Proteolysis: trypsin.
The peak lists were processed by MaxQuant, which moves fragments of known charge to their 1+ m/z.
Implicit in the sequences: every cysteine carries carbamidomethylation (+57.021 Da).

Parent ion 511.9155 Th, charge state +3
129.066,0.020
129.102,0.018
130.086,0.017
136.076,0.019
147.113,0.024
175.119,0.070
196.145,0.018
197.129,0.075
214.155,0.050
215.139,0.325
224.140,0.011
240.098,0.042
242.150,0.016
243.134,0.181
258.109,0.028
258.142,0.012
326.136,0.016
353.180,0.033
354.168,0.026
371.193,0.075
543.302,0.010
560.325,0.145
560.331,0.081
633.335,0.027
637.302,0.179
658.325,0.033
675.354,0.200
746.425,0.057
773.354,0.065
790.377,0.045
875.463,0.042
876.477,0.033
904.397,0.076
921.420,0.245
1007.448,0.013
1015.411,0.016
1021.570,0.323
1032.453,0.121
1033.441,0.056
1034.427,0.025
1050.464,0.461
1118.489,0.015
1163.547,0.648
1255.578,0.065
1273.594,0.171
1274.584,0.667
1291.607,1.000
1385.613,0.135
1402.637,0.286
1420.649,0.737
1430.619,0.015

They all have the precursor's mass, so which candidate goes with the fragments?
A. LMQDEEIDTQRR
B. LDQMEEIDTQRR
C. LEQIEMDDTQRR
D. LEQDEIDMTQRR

C - LEQIEMDDTQRR. b and y ions that find a matching peak: 4 for A, 4 for B, 11 for C and 7 for D.

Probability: 0.99
Fragment matches: 1291.607 -> y10+ | 1420.649 -> y11+ | 1274.584 -> y10-NH3+ | 1163.547 -> y9+ | 1050.464 -> y8+ | 215.139 -> a2+ | 1402.637 -> y11-H2O+ | 921.420 -> y7+ | 675.354 -> y5+ | 243.134 -> b2+ | 637.302 -> y10-H2O++ | 1273.594 -> y10-H2O+ | 560.325 -> y4+ | 1032.453 -> y8-H2O+ | 904.397 -> y7-NH3+ | 371.193 -> b3+ | 175.119 -> y1+ | 773.354 -> y6-NH3+ | 1033.441 -> y8-NH3+ | 214.155 -> internal-QI-CO | 790.377 -> y6+ | 240.098 -> internal-EQ-H2O | 658.325 -> y5-NH3+ | 353.180 -> b3-H2O+ | 258.109 -> internal-EQ | 354.168 -> b3-NH3+ | 242.150 -> internal-QI | 543.302 -> y4-NH3+